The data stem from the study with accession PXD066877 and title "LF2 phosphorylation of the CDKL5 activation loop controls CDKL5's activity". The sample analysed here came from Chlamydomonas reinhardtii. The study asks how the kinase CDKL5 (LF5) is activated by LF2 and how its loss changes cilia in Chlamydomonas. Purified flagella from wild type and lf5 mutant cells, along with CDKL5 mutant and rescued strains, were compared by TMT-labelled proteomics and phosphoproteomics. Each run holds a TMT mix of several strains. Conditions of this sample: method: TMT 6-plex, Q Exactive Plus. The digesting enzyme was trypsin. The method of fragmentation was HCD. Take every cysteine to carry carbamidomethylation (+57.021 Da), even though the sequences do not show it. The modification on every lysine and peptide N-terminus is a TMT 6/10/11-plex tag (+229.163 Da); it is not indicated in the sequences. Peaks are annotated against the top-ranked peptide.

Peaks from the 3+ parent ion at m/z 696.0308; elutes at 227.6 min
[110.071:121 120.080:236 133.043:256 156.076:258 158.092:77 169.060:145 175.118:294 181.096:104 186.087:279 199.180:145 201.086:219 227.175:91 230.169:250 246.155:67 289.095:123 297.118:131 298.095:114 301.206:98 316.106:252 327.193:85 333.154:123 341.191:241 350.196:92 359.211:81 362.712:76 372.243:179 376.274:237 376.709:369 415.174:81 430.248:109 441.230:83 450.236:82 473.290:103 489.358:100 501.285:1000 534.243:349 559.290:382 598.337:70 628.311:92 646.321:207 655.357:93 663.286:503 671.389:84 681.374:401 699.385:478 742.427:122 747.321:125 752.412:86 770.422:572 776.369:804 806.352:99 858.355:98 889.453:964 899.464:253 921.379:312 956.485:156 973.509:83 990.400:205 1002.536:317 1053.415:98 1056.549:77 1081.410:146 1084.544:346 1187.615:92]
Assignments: 133.043: Imm-C(cam), 158.092: y1-NH3, 175.118: y1, 186.087: internal GQ, 199.180: internal II-CO, 201.086: internal AE, 227.175: internal II, 230.169: cleaved tag, 246.155: y2, 289.095: internal CQ, 301.206: b1, 372.243: b2, 473.290: a3, 501.285: b3, 534.243: y4, 598.337: b4, 663.286: y5, 671.389: a5, 681.374: b5-H2O, 699.385: b5, 742.427: a6, 752.412: b6-H2O, 770.422: b6, 776.369: y6, 889.453: y7, 899.464: b7, 956.485: b8, 1002.536: y8, 1056.549: a9, 1084.544: b9, 1187.615: y10
Suggested sequence: AAEPTAEGQIIIECQAR
Estimated confidence: almost certain, 99%
Modified residues: only the fixed ones; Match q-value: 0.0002; Source protein: Calponin-homology (CH) domain-containing protein (CHLRE_17g704300v5, A0A2K3CP55); Measured neutral mass: 2085.071 Da; Order not shown by the fragments: C14-Q15